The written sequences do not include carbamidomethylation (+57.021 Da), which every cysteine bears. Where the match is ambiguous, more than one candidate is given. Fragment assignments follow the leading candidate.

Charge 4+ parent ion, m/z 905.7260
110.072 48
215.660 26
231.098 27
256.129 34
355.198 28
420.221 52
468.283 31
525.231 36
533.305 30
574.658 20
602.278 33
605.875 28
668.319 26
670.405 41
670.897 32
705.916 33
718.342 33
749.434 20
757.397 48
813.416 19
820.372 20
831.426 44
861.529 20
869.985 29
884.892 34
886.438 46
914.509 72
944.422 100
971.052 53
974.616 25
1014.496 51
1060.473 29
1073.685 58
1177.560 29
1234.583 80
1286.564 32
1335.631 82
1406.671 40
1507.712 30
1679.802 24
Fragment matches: 420.221 y(4) | 533.305 y(5) +L | 757.397 y(7) +SH | 886.438 y(8) +E | 1014.496 y(9) +Q | 1177.560 y(10) +Y | 1234.583 y(11) +G | 1335.631 y(12) +T | 668.319 y(12)(2+) | 1406.671 y(13) +A | 1507.712 y(14) +T | 1679.802 y(16) +TA | 861.529 b(8) | 974.616 b(9) +L | 1073.685 b(10) +V | 605.875 b(11)(2+) +H | 705.916 b(13)(2+) +EA | 749.434 b(14)(2+) +S | 914.509 b(18)(2+) | 971.052 b(19)(2+) +I | 869.985 b(17)-18(2+) | 110.072 immonium H
Best match: KLHGLQAILVHEASGTTAITATATGYQESHLSSAR
Estimated confidence: very high, 99%
Alternative assignments: none close
PTMs: none; Chemical formula: C156H255N47O52; Bonds covered: 18 of 34; Taxon: Homo sapiens; Observed mass: 3618.875 Da; Stretches of unproven order: K1-I8, E12-A13, G15-A18, T20-A21, S29-H30, S32-R35

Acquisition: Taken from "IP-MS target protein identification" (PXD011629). Sample details: material: SDS-PAGE gel band of immunoprecipitate; treatment: immunoprecipitation with monoclonal antibody; extract: antibody pull-down, in-gel digest. The digestion used trypsin. Fragmentation technique: HCD.